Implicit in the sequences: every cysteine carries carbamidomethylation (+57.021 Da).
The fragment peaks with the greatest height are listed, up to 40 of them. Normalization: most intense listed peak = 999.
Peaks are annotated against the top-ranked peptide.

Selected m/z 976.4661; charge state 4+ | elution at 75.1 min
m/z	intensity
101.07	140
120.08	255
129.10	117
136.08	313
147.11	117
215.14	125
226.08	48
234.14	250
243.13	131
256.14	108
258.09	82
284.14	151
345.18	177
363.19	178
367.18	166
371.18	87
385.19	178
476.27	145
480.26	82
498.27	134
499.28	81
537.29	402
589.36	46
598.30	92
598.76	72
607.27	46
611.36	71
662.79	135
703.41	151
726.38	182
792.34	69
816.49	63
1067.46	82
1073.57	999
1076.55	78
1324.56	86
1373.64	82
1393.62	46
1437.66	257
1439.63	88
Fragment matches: y1 +K at 147.11; y2 +S at 234.14; y3 +E at 363.19; y4 +I at 476.27; y5 +L at 589.36; y6 +N at 703.41; y7 +I at 816.49; y9 +PC at 1073.57; y9(2+) at 537.29; b2 +LE at 243.13; b6 at 792.34; b8 +M(ox)K at 1067.46; b9(2+) +E at 598.76; b10 +Q at 1324.56; b10(2+) at 662.79; b11 +I at 1437.66; y1-18 at 129.10; y3-18 at 345.18; a2 at 215.14; int(PW-28) at 256.14; int(PC) at 258.09; int(PW) at 284.14; int(PWT-18) at 367.18; int(PWT) at 385.19; int(IPWT) at 498.27; int(PWTLI) at 611.36; int(PWTLID) at 726.38; imm(Q) at 101.07; imm(F) at 120.08; imm(Y) at 136.08
Candidate: LEQEEYM(ox)KEQIPWTLIDFYDNQPCINLIESK
Probability: 90%
Formula: C175H264N40O57S2; Cleavages seen: 14 of 30; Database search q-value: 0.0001; Source protein: Unconventional myosin-Va (Myo5a, Q99104); Location: 472-502; Order taken from the database: L1-E2, Q3-Y6, M7-K8, P12-Q22, P23-C24

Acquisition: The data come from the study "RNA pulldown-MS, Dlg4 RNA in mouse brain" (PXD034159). The sample comes from Mus musculus. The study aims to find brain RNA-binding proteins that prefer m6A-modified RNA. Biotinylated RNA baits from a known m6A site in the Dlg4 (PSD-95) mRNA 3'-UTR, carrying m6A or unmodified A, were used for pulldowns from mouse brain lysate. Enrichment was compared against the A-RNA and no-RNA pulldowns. Proteolytic enzyme: trypsin. These spectra were measured on Q Exactive HF.